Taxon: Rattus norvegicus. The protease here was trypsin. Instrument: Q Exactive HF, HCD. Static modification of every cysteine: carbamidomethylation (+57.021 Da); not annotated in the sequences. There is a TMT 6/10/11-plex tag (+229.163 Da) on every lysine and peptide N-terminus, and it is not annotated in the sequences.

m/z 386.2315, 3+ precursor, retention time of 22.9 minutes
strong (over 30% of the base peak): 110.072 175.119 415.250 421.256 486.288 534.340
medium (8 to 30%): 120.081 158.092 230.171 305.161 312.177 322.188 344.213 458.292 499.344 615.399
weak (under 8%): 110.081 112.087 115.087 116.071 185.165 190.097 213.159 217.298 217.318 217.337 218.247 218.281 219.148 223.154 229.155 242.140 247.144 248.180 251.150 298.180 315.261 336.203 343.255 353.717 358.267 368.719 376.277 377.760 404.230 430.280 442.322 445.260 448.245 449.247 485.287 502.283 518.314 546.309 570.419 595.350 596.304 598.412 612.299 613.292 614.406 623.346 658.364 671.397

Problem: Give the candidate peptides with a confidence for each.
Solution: NAAHIVFR (firm, 99%)

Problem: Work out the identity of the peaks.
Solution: y1 175.12, y2 322.19, y3 421.26, y4 534.34, y5 671.40, y5++ 336.20, b1 344.21, b2 415.25, b3 486.29, b4 623.35, b4++ 312.18, b5++ 368.72, y1-NH3 158.09, y2-NH3 305.16, y3-NH3 404.23, a3 458.29, a4 595.35, internal-IV-CO 185.17, internal-IV 213.16, internal-VF-CO 219.15, internal-HI-CO 223.15, internal-VF 247.14, internal-HI 251.15, imm. H 110.07, imm. R-NH3 112.09, imm. F 120.08, intact tag 230.17

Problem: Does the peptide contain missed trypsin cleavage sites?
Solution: No, none.

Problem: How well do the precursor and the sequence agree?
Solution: Referenced to the computed m/z of 386.2311, the error is +1.0 ppm.